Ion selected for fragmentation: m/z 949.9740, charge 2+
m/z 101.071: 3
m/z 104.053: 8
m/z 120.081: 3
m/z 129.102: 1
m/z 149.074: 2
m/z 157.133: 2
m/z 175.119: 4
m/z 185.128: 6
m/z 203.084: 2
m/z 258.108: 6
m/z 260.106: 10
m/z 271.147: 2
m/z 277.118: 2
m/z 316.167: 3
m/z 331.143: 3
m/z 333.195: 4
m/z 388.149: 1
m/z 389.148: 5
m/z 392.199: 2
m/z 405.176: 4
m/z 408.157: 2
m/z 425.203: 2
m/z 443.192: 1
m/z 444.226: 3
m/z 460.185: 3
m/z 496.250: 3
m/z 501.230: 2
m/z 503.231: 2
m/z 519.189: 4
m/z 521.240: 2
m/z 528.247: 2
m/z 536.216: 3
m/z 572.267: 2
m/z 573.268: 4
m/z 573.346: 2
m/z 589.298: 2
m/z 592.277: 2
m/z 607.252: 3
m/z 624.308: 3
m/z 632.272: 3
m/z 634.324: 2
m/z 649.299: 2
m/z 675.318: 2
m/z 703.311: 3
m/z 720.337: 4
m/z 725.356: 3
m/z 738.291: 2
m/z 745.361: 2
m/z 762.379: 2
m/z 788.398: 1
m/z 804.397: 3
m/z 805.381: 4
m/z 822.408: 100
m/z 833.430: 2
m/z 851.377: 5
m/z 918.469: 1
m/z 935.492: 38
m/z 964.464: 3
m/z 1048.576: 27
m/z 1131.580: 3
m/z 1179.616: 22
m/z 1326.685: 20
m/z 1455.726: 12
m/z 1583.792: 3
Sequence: LAMQEFMLLPTGASSFR - 90%
Chemical formula: C85H135N21O24S2
Protein: Enolase (LOC116297526, A0A6P8I1G4)
Protein positions: 209-225
Neutral mass: 1897.933 Da
Annotation: {"Q immonium": 101.071, "M immonium": 104.053, "F immonium": 120.081, "a2": 157.133, "y1": 175.119, "b2": 185.128, "internal AM": 203.084, "internal QE": 258.108, "internal MQ": 260.106, "internal EF": 277.118, "b3": 316.167, "internal AMQ": 331.143, "internal MQE": 389.148, "internal FML": 392.199, "internal QEF": 405.176, "internal EFM": 408.157, "b4": 444.226, "internal AMQE": 460.185, "y4": 496.250, "internal PTGASS": 501.230, "internal EFML": 521.240, "internal MQEF": 536.216, "b5": 573.268, "y6": 624.308, "b6-NH3": 703.311, "b6": 720.337, "y7": 725.356, "y8-H2O": 804.397, "y8-NH3": 805.381, "y8": 822.408, "b7": 851.377, "y9-NH3": 918.469, "y9": 935.492, "b8": 964.464, "y10": 1048.576, "y11": 1179.616, "y12": 1326.685, "y13": 1455.726, "y14": 1583.792}

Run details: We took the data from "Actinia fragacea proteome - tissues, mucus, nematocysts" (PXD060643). Sample: Actinia fragacea. The sample: material: nematocysts; extract: SDT buffer protein extract, trypsin digest. Protein digestion was performed with trypsin. Source instrument: Q Exactive HF.